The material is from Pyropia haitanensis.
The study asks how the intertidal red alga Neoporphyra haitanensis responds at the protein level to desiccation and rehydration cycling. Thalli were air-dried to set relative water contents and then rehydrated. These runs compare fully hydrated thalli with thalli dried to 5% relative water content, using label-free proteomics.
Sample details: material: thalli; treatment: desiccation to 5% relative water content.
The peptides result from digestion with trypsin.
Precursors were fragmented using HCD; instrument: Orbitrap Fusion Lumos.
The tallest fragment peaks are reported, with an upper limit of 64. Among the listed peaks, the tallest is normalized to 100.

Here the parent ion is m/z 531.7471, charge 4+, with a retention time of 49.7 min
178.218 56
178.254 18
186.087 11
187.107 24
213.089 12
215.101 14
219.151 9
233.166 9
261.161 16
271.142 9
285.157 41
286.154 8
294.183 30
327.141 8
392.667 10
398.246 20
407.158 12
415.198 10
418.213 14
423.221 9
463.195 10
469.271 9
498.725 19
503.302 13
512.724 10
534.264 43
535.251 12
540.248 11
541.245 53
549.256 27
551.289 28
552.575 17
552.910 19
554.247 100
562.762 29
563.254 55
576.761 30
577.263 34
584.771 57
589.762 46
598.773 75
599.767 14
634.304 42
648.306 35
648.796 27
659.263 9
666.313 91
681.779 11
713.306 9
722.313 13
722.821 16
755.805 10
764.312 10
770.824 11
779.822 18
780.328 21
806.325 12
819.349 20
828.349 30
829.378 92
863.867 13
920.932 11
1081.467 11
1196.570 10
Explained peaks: {"y2": 294.183, "y3": 423.221, "y4": 551.289, "y5": 666.313, "y6": 829.378, "y6(2+)": 415.198, "y13(2+)": 779.822, "y14(2+)": 828.349, "y15(2+)": 863.867, "b3": 285.157, "b4": 398.246, "b5": 469.271, "y4-NH3": 534.264, "y5-H2O": 648.306, "y13-H2O(2+)": 770.824, "y14-H2O(2+)": 819.349, "internal YDQ": 407.158, "y13(2+) 13C": 780.328}
First choice: VGQLAPDFSATAVYDQEFK plus a calcium ion in place of two protons (+37.947 Da), site not determined (0.90)